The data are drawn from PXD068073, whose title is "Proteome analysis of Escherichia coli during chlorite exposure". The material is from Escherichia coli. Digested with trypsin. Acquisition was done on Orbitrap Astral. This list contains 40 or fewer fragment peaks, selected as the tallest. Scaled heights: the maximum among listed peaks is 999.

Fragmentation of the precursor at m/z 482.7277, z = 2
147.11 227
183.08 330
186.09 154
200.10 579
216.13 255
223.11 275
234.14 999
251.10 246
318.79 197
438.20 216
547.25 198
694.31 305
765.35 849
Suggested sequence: AQAFEQDR (90%)
PTMs: none; Formula: C40H61N13O15; Monoisotopic mass: 963.4410 Da; Mass error: -0.2 ppm; Explained intensity: 51%; Bond coverage: 3 of 7; Protein: Chaperone protein Skp (skp, P0AEU9); Position in protein: 98-105; Protein's organism: Escherichia coli; Neutral mass: 963.441 Da
Ions assigned:
  694.31 y5
  765.35 y6
  200.10 b2
  547.25 b5
  438.20 y7-H2O 2+
  183.08 b2-NH3